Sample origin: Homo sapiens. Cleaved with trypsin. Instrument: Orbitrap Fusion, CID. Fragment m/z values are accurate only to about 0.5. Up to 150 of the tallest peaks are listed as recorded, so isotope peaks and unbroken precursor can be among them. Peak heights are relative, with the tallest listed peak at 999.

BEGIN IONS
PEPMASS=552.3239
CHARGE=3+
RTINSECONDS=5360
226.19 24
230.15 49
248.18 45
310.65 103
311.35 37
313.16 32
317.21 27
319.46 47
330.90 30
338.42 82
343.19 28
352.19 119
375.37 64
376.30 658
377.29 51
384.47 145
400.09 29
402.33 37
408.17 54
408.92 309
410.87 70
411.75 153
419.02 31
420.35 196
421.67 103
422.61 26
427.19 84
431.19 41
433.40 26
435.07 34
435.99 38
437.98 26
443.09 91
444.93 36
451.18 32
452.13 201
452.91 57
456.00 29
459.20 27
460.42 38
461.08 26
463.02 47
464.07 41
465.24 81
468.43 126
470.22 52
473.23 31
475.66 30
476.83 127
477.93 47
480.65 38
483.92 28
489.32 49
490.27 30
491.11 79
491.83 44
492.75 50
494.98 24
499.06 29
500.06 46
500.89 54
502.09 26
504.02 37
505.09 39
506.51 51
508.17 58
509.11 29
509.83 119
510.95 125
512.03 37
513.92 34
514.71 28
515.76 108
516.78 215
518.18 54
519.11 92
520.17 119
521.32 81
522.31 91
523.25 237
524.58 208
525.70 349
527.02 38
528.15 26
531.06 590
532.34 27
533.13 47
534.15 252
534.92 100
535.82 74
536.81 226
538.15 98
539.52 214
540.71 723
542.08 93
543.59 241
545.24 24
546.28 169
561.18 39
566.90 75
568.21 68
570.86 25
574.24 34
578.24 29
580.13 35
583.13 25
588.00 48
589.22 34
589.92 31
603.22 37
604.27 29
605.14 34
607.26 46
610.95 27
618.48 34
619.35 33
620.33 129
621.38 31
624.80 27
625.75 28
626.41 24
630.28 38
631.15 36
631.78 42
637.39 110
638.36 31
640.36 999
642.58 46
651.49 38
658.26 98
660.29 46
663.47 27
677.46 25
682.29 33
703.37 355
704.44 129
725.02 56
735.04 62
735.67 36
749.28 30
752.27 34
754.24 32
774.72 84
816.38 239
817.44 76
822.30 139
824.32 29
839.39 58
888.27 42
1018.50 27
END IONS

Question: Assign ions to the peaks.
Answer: 352.19 -> b4++, 376.30 -> y1, 377.29 -> y1 iso1, 408.92 -> b5++, 420.35 -> y5++, 452.13 -> b6++, 476.83 -> y6++, 509.83 -> b7++, 523.25 -> y2, 620.33 -> y3-NH3, 621.38 -> y3-NH3 iso1, 637.39 -> y3, 638.36 -> y3 iso1, 640.36 -> b9++, 703.37 -> b4, 704.44 -> b4 iso1, 752.27 -> y4, 816.38 -> b5, 817.44 -> b5 iso1, 839.39 -> y5, 1018.50 -> b7

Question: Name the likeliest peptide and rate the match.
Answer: [TMT6plex]-K[Acetyl]FGVLSDNFK[TMT6plex] [near certain]